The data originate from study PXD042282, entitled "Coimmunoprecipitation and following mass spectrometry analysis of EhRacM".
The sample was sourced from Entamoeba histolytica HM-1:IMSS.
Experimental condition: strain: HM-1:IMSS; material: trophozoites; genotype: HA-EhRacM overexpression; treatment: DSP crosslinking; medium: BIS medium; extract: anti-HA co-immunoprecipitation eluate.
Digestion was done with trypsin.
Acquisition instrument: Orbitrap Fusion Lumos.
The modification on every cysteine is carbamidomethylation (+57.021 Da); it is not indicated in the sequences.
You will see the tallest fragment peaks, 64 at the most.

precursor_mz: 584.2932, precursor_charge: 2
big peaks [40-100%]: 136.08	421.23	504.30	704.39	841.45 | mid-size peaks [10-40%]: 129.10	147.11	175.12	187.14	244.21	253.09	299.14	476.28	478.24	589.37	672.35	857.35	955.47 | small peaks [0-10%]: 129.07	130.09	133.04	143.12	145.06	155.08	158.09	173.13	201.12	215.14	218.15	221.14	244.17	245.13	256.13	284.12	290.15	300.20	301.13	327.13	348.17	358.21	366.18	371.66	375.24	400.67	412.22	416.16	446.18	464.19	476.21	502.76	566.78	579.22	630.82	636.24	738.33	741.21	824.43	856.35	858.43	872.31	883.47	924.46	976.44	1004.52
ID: YYHDITLSR (confidence 0.99)
PTMs: none; Molecular formula: C53H78N14O16; Monoisotopic mass: 1166.5720 Da; Precursor mass error: -0.2 ppm; Bonds covered: 7 of 8; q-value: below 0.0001; From protein: Proteasome regulatory subunit, putative (EHI_136180, C4M298); Protein positions: 362-370; Order not fixed by the main ion series: L7-S8
Explained peaks:
  421.23 y7^2
  704.39 y6
  136.08 Y immonium
  841.45 y7
  589.37 y5
  187.14 int. IT-CO
  299.14 a2
  175.12 y1
  253.09 int. HD
  476.28 y4
  464.19 b3
  215.14 int. IT
  301.13 int. YH
  502.76 y8^2
  358.21 y3-NH3
  579.22 b4
  446.18 b3-H2O
  173.13 int. LS-CO
  412.22 y7-H2O^2
  158.09 y1-NH3
  1004.52 y8
  375.24 y3
  366.18 int. HDI
  201.12 int. LS
  245.13 y2-NH3
  824.43 y7-NH3
  327.13 b2
  416.16 int. YHD